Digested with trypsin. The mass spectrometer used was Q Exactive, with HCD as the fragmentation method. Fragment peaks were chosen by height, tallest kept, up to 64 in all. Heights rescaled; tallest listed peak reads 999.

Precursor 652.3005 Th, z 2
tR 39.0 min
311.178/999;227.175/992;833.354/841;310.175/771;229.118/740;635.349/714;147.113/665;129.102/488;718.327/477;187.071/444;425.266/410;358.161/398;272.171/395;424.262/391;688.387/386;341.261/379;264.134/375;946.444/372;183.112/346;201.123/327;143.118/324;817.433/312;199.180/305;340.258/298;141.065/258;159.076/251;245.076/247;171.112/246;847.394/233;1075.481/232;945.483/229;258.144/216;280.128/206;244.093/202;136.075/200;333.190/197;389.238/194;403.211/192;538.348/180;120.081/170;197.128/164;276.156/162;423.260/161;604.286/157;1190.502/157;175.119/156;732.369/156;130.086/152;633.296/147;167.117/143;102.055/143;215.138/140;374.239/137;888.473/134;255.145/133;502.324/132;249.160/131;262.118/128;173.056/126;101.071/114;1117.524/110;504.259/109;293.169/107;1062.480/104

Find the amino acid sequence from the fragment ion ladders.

The precursor's neutral mass is 1302.586 Da, given m/z 652.3005 and charge 2+.

y ladder, read from the C-terminal end, beginning with water plus a proton (19.018):
y1 175.119: +156.101 = R
y2 272.171: +97.052 = P
y3 403.211: +131.040 = M
y5 604.286: +201.075 = a gap (could be N + S, in either order)
y6 718.327: +114.041 = N
y7 833.354: +115.027 = D
y8 946.444: +113.090 = L/I
y9 1075.481: +129.037 = E
y10 1190.502: +115.021 = D
Going from the last y ion to the whole peptide (MH+): 113.09 = L/I

b ions, from the N-terminus, starting at a proton (1.007):
b2 229.118: +228.111 = a gap (could be D + L/I, or E + V, or M + P, in either order)
b3 358.161: +129.043 = E

Partial sequence: LDELDN(201.075 Da)MPR. I and L are not distinguished.

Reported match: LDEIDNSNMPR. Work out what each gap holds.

201.075 = SN (calculated 201.075)
Whole peptide: calculated 1302.587 Da, measured 1302.586.

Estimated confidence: firm
Assignments: 102.055 is Imm-E; 175.119 is y1; 201.123 is a2; 229.118 is b2; 255.145 is y2-17; 272.171 is y2; 358.161 is b3; 403.211 is y3; 604.286 is y5; 718.327 is y6; 833.354 is y7; 946.444 is y8; 1075.481 is y9; 1190.502 is y10